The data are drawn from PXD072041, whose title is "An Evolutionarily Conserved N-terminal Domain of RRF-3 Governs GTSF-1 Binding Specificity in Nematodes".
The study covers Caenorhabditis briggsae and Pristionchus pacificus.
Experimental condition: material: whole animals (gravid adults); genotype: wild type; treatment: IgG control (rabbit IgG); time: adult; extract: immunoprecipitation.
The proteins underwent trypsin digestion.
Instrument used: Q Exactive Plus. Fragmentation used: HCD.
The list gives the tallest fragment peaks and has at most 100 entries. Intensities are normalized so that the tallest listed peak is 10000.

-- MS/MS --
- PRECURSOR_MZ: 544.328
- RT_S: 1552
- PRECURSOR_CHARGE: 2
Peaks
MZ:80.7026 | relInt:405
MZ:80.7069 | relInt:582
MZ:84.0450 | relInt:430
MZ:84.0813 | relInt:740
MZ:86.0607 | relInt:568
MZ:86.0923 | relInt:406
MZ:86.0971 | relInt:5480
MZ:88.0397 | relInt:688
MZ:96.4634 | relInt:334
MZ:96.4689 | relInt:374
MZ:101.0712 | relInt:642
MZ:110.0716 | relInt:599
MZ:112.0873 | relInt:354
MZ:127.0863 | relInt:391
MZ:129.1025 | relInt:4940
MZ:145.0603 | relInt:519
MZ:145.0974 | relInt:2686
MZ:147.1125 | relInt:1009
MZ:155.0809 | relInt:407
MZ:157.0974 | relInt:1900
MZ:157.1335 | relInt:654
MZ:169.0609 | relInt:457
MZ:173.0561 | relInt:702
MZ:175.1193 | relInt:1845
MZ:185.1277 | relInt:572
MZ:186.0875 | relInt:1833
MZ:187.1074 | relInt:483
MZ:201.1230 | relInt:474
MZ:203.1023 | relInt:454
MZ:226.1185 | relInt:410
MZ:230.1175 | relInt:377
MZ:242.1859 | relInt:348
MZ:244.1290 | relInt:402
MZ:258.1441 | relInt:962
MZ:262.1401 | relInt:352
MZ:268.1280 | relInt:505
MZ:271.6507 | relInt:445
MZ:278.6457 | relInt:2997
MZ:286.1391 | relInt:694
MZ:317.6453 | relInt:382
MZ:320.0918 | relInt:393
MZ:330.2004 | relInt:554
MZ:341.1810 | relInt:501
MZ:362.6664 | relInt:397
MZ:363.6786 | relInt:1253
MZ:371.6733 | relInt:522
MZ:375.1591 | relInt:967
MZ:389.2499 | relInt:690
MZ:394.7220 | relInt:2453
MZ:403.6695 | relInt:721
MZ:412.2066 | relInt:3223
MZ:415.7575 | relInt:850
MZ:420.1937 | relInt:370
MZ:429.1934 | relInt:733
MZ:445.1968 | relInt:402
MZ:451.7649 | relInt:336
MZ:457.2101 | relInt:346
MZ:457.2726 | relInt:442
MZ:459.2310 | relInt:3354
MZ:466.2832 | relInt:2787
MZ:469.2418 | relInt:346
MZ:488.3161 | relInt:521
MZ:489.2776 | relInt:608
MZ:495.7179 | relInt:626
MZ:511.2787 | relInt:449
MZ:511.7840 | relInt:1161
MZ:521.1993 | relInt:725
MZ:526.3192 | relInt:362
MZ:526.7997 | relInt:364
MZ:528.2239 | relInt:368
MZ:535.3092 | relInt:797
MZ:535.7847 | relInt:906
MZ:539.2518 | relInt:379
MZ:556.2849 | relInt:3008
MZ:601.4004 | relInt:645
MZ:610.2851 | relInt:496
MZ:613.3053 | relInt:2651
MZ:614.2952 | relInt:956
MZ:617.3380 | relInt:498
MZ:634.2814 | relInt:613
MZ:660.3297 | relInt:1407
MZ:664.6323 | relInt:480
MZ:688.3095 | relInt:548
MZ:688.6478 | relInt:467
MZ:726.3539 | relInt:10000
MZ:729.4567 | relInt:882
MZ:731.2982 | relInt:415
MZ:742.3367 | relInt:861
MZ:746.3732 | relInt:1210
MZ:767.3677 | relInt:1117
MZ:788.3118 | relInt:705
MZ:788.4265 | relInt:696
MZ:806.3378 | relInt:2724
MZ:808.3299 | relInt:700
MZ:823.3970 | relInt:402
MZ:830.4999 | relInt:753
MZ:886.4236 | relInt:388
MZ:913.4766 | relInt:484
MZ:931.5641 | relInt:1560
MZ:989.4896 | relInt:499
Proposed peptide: GVTTQIVNKK
Confidence in the match: 99%
Modifications: none; Elemental formula: C47H86N14O15; Monoisotopic mass: 1086.6397 Da; Backbone bonds with an ion: 7 of 9; Protein: Propionyl-CoA carboxylase alpha chain, mitochondrial (WBGene00113354, A0A2A6BGC9); Precursor neutral mass: 1086.641 Da; Order not fixed by the main ion series: G1-V2, N8-K9
Fragment matches: 84.0450 imm Q-NH3, 84.0813 imm K-NH3, 86.0971 imm L/I, 101.0712 imm Q, 129.1025 a2, 147.1125 y1, 157.0974 b2, 258.1441 b3, 341.1810 b4-H2O, 389.2499 y3, 415.7575 y7++, 457.2726 y8-H2O++, 466.2832 y8++, 469.2418 b5-H2O, 488.3161 y4, 601.4004 y5, 729.4567 y6, 830.4999 y7, 931.5641 y8